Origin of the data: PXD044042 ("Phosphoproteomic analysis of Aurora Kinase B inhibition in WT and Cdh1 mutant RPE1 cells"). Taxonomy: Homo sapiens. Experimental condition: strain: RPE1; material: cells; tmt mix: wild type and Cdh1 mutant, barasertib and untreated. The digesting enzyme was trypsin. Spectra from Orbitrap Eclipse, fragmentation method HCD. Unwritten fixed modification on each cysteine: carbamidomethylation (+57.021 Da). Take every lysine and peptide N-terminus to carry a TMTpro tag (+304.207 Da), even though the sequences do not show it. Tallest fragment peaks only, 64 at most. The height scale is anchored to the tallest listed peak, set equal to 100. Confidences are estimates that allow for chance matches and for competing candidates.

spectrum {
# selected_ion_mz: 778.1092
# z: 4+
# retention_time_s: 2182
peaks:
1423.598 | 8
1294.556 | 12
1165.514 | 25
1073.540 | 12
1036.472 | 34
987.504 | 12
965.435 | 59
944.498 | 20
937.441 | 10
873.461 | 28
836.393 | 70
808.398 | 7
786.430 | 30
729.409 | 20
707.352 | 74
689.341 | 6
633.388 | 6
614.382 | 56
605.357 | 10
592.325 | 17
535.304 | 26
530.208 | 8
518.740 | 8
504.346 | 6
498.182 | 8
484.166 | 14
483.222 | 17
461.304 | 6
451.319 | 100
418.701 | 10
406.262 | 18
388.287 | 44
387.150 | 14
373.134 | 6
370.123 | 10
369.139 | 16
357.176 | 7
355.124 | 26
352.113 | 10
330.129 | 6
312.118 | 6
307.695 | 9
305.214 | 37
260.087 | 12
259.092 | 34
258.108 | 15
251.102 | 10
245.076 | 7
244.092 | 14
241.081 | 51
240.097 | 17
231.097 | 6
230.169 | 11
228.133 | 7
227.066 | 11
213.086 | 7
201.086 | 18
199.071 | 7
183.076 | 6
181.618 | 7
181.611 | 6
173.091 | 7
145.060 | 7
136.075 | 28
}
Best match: TEGDEEAEEEQEENLEASGDYK
Reliability: 99%
Chemical formula: C116[13C]14H199N27[15N]4O56
Theoretical neutral mass: 3108.4028 Da
Explained intensity: 82%
Measured neutral mass: 3108.408 Da
Order not shown by the fragments: Q11-L15
Fragment ions:
136.08  imm(Y)
145.06  int. SG
173.09  int. EA-28
183.08  int. EA-18
201.09  int. EA
227.07  int. DE-18
228.13  int. NL
231.10  int. EE-28
240.10  int. EQ-18
241.08  int. EE-18
244.09  int. EN
245.08  int. DE
258.11  int. EQ
259.09  int. EE
260.09  int. SGD
305.21  intact tag
307.70  y2^2+
312.12  int. EEA-18
330.13  int. EEA
355.12  int. EEN-18
357.18  int. ENL
369.14  int. EEQ-18
373.13  int. EEN
387.15  int. EEQ
406.26  b1
451.32  y1
535.30  b2
592.33  b3
614.38  y2
689.34  b4-18
707.35  b4
729.41  y3
786.43  y4
808.40  a5
836.39  b5
873.46  y5
937.44  a6
944.50  y6
965.44  b6
1036.47  b7
1073.54  y7
1165.51  b8
1294.56  b9
1423.60  b10